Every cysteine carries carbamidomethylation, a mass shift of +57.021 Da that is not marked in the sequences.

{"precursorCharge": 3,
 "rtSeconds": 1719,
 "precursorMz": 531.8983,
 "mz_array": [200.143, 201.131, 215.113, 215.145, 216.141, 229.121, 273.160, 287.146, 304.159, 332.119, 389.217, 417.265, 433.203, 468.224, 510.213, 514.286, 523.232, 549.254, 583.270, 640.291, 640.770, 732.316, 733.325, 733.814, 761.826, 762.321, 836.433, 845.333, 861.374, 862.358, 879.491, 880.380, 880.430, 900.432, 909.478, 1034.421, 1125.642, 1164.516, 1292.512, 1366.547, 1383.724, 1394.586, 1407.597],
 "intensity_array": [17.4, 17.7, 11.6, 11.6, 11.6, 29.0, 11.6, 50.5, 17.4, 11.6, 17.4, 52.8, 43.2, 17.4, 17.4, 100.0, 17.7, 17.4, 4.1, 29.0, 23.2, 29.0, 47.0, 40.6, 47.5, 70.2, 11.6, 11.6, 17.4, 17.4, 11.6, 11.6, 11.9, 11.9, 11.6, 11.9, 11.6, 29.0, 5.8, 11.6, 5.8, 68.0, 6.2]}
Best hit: AGADDFREPSDEER, 0.99
PTMs: none; Formula: C64H96N20O28; Theoretical neutral mass: 1592.6703 Da; Error: +1.7 ppm; Intensity explained: 41%; Bonds covered: 8 of 13; Observed mass: 1592.673 Da; Residues the ladder does not order: G2-A3, F6-R7, P9-D11, E13-R14
Ions assigned: 762.32 y13++ M+1; 1394.59 y11+; 761.83 y13++; 733.33 b7+; 433.20 y3+; 640.29 y10++; 732.32 y6+; 1164.52 y9+; 304.16 y2+; 861.37 y7+; 862.36 b8+; 845.33 b8-NH3+

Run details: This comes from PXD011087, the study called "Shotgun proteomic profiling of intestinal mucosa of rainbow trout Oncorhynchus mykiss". Sample organism: Oncorhynchus mykiss. Conditions of this sample: material: posterior intestinal mucosa; treatment: mock exposure (sterile tryptic soya broth); time: 3 days post exposure; extract: FASP tryptic digest. The peptides result from digestion with trypsin. The spectra were recorded on TripleTOF 5600.